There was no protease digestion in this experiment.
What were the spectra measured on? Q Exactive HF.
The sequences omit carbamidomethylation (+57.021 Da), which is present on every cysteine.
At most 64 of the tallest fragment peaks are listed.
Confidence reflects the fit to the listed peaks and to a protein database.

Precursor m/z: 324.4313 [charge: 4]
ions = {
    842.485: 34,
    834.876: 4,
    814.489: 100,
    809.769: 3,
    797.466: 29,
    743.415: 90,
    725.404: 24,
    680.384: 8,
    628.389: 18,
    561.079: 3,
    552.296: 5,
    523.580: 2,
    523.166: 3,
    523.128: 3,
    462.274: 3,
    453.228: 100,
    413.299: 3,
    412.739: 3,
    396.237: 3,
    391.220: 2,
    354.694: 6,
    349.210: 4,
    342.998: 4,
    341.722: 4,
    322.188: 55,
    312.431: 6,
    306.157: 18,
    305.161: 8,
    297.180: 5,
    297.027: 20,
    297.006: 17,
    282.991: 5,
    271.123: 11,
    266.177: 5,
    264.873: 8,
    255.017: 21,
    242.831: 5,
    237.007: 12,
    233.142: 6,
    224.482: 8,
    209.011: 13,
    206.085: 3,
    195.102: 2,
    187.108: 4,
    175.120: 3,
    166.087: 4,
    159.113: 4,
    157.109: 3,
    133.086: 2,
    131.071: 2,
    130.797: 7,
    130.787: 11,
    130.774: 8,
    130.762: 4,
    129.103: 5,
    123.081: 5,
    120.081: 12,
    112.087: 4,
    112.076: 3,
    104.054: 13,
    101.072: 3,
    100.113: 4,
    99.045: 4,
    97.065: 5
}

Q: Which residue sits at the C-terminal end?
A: Residue: phenylalanine (F).

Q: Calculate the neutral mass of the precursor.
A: M = (m/z − 1.00728) × 4 = 1293.696 Da.

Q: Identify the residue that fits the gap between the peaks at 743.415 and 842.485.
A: The residue matching the gap of 99.070 is valine (V), residue mass 99.068.

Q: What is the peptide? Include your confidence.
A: RKKQSDVMRF (high, 99%)

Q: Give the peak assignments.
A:
101.07,immonium Q
104.05,immonium M
112.09,immonium R-NH3
120.08,immonium F
166.09,y1
305.16,y2-NH3
322.19,y2
412.74,b7-H2O++
413.30,b3
453.23,y3
552.30,y4
628.39,b5
725.40,b6-H2O
743.42,b6
814.49,a7
842.49,b7